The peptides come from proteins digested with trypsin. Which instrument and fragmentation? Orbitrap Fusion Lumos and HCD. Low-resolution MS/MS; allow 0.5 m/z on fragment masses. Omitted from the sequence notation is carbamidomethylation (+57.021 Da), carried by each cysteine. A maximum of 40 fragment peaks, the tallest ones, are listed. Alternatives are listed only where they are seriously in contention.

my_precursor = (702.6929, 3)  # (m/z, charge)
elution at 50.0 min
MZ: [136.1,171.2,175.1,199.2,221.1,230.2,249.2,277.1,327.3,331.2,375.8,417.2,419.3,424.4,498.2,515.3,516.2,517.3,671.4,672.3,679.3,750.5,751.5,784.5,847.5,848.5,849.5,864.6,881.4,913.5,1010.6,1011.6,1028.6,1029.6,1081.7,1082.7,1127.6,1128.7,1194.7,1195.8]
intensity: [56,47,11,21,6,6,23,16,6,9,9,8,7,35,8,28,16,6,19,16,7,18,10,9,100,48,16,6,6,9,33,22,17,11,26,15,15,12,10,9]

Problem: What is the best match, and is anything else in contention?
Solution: {"VVYGYTNDLAYPPHVIER": 0.99}

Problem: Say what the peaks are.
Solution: 175.1 is y1+, 417.2 is y3+, 327.3 is y5++, 750.5 is y6+, 375.8 is y6++, 847.5 is y7+, 424.4 is y7++, 1010.6 is y8+, 1081.7 is y9+, 1194.7 is y10+, 199.2 is b2+, 419.3 is b4+, 679.3 is b12++, 171.2 is a2+, 136.1 is imm. Y, 751.5 is y6+ isotope, 848.5 is y7+ isotope, 1011.6 is y8+ isotope, 1082.7 is y9+ isotope, 1195.8 is y10+ isotope

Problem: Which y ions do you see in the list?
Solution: y1, y3, y5, y6, y7, y8, y9 and y10.

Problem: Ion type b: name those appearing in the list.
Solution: b2, b4 and b12.